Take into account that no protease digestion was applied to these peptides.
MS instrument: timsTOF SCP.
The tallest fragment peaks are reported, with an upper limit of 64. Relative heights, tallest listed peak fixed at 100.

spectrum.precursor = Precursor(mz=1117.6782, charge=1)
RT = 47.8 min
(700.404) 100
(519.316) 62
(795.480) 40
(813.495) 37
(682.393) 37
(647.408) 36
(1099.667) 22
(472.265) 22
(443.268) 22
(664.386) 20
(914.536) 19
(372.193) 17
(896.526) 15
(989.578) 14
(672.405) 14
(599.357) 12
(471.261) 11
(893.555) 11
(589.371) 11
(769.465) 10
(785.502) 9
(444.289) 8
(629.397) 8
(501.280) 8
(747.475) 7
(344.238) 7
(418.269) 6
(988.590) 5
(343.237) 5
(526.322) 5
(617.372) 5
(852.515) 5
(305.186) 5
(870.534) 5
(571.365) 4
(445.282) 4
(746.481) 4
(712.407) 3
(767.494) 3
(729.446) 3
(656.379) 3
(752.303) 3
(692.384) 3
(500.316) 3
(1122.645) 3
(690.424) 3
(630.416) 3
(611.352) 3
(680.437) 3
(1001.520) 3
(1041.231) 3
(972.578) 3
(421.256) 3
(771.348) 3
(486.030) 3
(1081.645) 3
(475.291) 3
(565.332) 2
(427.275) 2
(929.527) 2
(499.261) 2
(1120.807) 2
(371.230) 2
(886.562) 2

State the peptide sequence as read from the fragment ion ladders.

The precursor's neutral mass is 1116.671 Da, given m/z 1117.6782 and charge 1+.

y ions in order from the C-terminus, measured from water plus a proton (19.018):
y? 305.186: +286.168 = a stretch of undetermined residues
y? 418.269: +113.083 = L/I
y? 519.316: +101.047 = T
y? 647.408: +128.092 = K
y? 746.481: +99.073 = V
y? 893.555: +147.074 = F
Interval from the last y ion to the full peptide (MH+): 224.12 = a stretch of undetermined residues

b ladder (N-terminus first), start = proton (1.007):
b? 372.193: +371.186 = a stretch of undetermined residues
b? 471.261: +99.068 = V
b? 599.357: +128.096 = K
b? 700.404: +101.047 = T
b? 813.495: +113.091 = L/I
b? 914.536: +101.041 = T
End of the b ladder to MH+ - H2O: 185.13 = maybe G + K; order not shown

That gives {224.12}FVKTLT{185.13}; these steps do not settle the rest. L stands for leucine or isoleucine, which have the same mass.

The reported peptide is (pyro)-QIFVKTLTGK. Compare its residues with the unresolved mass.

224.12 Da is (pyro)-QI, whose residues add up to 224.116.
185.13 Da is GK, whose residues add up to 185.116.
Calculated mass 1116.654 Da; observed 1116.671 Da.

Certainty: confident
Explained peaks:
305.186 → y3
343.237 → internal KTL
372.193 → b3
418.269 → y4
443.268 → a4
444.289 → internal KTLT
471.261 → b4
519.316 → y5
571.365 → a5
599.357 → b5
629.397 → y6-H2O
647.408 → y6
672.405 → a6
682.393 → b6-H2O
700.404 → b6
729.446 → y7-NH3
746.481 → y7
785.502 → a7
795.480 → b7-H2O
813.495 → b7
893.555 → y8
896.526 → b8-H2O
914.536 → b8
1099.667 → prec-H2O